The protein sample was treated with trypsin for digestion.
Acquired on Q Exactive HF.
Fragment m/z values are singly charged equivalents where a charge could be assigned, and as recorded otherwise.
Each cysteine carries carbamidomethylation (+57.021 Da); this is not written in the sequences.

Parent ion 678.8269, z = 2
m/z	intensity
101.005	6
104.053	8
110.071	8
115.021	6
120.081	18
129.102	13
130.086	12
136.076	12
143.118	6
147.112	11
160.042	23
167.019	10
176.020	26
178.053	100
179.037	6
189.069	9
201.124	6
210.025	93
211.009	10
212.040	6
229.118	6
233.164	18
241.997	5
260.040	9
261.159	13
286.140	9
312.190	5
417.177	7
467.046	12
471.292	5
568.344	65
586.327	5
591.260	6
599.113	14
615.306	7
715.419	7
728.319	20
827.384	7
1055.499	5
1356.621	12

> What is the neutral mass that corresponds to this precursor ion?
Evaluating 2 × (m/z − 1.00728) gives 1355.639 Da.

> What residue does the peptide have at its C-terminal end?
Lysine (K)

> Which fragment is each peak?
y1+ +K 147.112
y5+ 591.260
y6+ +H 728.319
y7+ +V 827.384
y9+ +DL 1055.499
b2+ +MG 189.069
b4+ +ID 417.177
y1-H2O+ 129.102
y1-NH3+ 130.086
imm. M 104.053
imm. H 110.071

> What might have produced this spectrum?
1. MGIDLVHDEAEK: 0.99

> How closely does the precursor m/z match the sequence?
The mass error is +0.1 ppm, as the calculated m/z is 678.8268.

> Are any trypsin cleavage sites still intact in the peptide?
None present.